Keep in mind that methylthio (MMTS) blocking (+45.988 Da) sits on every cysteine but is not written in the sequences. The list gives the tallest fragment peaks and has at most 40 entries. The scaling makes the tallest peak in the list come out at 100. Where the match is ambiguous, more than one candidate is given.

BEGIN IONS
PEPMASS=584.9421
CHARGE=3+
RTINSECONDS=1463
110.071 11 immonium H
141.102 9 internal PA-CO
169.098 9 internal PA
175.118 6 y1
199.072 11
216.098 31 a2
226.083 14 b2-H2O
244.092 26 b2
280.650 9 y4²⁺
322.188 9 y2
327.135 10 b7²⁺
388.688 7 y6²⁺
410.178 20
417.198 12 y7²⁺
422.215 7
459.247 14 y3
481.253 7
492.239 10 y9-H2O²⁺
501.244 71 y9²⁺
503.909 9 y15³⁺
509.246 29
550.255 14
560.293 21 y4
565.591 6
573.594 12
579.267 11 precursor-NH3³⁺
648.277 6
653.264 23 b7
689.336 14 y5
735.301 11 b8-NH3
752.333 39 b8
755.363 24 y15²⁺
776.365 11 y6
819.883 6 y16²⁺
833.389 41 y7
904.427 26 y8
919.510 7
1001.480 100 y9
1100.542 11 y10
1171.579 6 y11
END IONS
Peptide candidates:
* NESGGHAVPAGSETHFR [0.99]
Elemental formula: C73H109N25O26; Calculated monoisotopic mass: 1751.7976 Da; Error: +3.9 ppm; Explained intensity: 83%; Bond coverage: 13 of 16; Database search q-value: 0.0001

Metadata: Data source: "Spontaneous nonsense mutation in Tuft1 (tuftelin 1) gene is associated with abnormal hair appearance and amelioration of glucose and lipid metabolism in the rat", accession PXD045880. In terms of species, the sample is from Rattus norvegicus. Liver powder solubilised in 1% SDS, reduced with TCEP, alkylated with MMTS, SP4 cleanup, Lys-C/trypsin digestion, C18 desalting; 50 cm C18 nanoLC, 120 min gradient, Orbitrap Exploris 480 DDA with FAIMS (-40/-60 V). Sample details: strain: BXH6 recombinant inbred; material: liver; genotype: Tuft1 nonsense mutant. Proteolytic enzyme: trypsin. Setup: Orbitrap Exploris 480, HCD.